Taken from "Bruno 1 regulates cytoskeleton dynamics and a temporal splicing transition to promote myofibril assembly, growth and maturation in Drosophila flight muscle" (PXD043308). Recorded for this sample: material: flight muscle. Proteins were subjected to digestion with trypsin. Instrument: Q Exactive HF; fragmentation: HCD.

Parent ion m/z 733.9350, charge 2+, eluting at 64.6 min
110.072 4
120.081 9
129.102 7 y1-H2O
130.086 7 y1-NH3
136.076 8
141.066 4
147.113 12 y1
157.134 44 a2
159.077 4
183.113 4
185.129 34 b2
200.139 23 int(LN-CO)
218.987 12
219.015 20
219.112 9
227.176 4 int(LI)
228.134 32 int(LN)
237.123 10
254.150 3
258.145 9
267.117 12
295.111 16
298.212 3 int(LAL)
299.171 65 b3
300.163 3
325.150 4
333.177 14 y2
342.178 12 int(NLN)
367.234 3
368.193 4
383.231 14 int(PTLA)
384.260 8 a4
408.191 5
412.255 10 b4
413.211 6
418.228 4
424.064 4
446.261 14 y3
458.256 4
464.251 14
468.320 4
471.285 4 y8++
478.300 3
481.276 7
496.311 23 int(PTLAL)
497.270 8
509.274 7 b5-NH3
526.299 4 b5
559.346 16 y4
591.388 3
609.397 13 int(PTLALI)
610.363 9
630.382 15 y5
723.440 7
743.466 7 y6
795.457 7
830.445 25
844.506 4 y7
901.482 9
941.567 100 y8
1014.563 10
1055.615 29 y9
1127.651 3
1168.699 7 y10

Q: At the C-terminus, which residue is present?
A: Residue: lysine (K).

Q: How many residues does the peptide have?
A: The peptide is 13 residues long.

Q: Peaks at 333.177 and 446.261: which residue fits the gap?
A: Difference 113.084, in line with leucine or isoleucine (L/I) (residue mass 113.084).

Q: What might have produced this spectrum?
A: ALNLNPTLALIE[+57.0215]K
Confidence: 90%

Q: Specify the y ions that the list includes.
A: y1, y2, y3, y4, y5, y6, y7, y8, y9 and y10.

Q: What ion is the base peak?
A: The ion y8 accounts for m/z 941.567: the last 8 residues (PTLALIEK), charge 1+.